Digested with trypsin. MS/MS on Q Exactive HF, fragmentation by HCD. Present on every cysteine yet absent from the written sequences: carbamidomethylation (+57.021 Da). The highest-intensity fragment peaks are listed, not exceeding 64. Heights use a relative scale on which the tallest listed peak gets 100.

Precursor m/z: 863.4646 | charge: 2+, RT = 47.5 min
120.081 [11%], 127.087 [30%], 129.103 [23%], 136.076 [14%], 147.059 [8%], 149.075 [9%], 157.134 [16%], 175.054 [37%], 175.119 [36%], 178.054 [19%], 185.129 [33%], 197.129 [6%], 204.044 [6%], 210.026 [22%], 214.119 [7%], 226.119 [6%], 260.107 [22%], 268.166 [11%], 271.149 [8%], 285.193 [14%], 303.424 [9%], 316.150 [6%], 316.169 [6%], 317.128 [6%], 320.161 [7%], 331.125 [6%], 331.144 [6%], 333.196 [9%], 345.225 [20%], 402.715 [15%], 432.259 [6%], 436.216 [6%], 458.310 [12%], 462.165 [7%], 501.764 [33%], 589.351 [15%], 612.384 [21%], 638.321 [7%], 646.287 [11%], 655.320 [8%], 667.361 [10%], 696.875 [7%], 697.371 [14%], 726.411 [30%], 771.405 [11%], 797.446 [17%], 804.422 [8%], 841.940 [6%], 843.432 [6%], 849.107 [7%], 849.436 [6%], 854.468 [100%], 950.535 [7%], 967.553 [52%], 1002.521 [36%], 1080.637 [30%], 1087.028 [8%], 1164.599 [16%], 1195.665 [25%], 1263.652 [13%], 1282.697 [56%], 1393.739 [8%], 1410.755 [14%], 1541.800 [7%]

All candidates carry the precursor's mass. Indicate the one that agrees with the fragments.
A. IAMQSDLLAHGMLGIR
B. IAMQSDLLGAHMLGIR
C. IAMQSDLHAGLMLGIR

Answer: B

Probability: 99%
Labelled peaks:
157.134 a2
175.119 y1
185.129 b2
260.107 internal MQ
316.150 internal SDL
316.169 b3
331.125 internal QSD
331.144 internal AMQ
345.225 y3
458.310 y4
462.165 internal MQSD
589.351 y5
646.287 b6
696.875 y13-H2O++
697.371 y13-NH3++
726.411 y6
771.405 y14++
797.446 y7
854.468 y8
950.535 y9-NH3
967.553 y9
1080.637 y10
1195.665 y11
1282.697 y12
1393.739 y13-NH3
1410.755 y13
1541.800 y14